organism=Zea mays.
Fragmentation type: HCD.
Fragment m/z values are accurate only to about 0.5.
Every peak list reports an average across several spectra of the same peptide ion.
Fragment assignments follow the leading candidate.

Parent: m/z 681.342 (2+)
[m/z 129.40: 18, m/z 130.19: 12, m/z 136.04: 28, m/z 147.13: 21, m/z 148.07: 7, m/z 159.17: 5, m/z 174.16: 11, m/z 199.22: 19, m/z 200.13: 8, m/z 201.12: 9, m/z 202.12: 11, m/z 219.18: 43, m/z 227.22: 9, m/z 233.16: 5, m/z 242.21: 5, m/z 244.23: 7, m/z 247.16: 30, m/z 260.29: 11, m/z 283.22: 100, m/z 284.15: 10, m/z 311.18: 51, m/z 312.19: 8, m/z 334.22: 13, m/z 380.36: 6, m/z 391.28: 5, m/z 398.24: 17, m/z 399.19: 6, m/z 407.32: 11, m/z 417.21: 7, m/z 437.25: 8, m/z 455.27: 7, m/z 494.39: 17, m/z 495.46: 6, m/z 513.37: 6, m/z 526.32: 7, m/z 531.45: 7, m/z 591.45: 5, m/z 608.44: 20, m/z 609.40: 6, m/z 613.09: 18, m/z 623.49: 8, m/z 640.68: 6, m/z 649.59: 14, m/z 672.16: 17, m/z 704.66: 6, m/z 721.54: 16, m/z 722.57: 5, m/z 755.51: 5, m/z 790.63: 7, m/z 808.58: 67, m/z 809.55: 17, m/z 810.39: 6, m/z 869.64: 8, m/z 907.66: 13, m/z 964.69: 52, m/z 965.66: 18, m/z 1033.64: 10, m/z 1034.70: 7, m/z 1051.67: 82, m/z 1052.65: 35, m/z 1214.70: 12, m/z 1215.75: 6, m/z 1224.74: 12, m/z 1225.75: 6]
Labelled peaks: y1 (147.13), y2 (260.29), y3 (407.32), y4 (494.39), y5 (608.44), y6 (721.54), y7 (808.58), y8 (907.66), y9 (964.69), y10 (1051.67), y11 (1214.70), b2 (311.18), b3 (398.24), b4 (455.27), y2-18 (242.21), y5-17 (591.45), y7-18 (790.63), y10-18 (1033.64), b3-18 (380.36), b4-18 (437.25), a2 (283.22), a5 (526.32), imm. Y (136.04), b3+i (399.19), y4+i (495.46), y5+i (609.40), y6+i (722.57), y7+i (809.55), y9+i (965.66), y10+i (1052.65)
Call: M[+15.9949]YSGVSLNSFLK (near certain)
PTMs: oxidation on M1; Formula: C61H96N14O19S; Calculated mass: 1360.6697 Da; Intensity explained: 64%; Cleavages seen: 11 of 11; Residues whose order the peaks leave open: none